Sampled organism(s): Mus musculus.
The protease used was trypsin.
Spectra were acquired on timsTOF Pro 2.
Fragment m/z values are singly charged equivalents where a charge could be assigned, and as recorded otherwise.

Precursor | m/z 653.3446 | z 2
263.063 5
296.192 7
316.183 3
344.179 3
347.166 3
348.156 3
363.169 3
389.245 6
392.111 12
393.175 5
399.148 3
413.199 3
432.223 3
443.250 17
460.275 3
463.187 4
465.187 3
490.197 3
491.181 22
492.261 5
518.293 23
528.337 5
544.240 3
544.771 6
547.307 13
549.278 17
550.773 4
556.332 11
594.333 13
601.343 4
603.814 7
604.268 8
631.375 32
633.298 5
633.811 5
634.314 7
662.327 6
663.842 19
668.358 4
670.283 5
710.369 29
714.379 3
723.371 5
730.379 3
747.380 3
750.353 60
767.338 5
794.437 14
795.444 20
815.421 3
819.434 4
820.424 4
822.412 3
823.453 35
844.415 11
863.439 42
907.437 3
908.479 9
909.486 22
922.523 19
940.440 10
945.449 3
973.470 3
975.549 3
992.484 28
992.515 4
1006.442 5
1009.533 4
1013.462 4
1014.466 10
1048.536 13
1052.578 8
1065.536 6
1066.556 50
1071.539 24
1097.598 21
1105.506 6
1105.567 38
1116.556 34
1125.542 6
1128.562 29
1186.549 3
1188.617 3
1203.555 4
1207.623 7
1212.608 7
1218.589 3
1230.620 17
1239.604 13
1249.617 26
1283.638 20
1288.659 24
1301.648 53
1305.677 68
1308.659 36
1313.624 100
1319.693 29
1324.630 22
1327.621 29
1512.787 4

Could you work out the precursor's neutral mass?
1304.675 Da, the result of (m/z minus 1.00728) times 2.

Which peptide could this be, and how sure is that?
VTLELSNGSMVR, 99%

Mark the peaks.
  296.19 b3-H2O
  432.22 y8++
  443.25 b4
  492.26 y4
  528.34 a5
  544.77 y10-NH3++
  549.28 y5
  556.33 b5
  603.81 y11++
  750.35 y7
  863.44 y8
  992.48 y9
  1105.57 y10
  1188.62 y11-H2O
  1305.68 precursor

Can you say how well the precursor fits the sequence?
m/z (calc) = 653.3452; error = -0.9 ppm.